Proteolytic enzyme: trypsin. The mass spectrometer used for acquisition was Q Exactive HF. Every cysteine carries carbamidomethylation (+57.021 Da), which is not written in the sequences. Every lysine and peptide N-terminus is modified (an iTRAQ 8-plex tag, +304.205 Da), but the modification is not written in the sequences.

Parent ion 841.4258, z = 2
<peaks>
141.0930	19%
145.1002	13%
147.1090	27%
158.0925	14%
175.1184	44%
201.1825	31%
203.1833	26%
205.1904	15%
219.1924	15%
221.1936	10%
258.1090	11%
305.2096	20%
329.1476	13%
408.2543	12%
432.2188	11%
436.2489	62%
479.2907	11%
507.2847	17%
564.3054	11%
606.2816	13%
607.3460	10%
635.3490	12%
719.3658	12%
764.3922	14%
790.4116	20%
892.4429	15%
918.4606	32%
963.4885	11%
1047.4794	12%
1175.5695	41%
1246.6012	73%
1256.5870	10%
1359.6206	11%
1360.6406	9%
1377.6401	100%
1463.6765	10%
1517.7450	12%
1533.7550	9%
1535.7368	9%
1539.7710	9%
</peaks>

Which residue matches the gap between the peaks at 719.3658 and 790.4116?
They sit 71.0458 apart, and that matches alanine (A) (residue mass 71.0371).

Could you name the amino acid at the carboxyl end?
Arginine, i.e. R.

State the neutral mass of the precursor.
In daltons, 1680.837, from (m/z − 1.00728) × 2.

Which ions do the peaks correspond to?
175.1184 [y1+ +R] | 432.2188 [y4+ +AGE] | 606.2816 [y6+ +SS] | 719.3658 [y7+ +L] | 790.4116 [y8+ +A] | 918.4606 [y9+ +Q] | 1175.5695 [y12+ +GAE] | 1246.6012 [y13+ +A] | 436.2489 [b1+ +M] | 507.2847 [b2+ +A] | 564.3054 [b3+ +G] | 635.3490 [b4+ +A] | 764.3922 [b5+ +E] | 892.4429 [b6+ +Q] | 963.4885 [b7+ +A] | 158.0925 [y1-NH3+] | 408.2543 [a1+] | 479.2907 [a2+] | 258.1090 [internal EQ] | 305.2096 [whole tag]

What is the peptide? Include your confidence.
1. MAGAEQALSSAGER [high]

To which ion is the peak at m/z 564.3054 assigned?
At m/z 564.3054 the ion is b3+, which denotes the first 3 residues (MAG), charge 1+.

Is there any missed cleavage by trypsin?
No, none.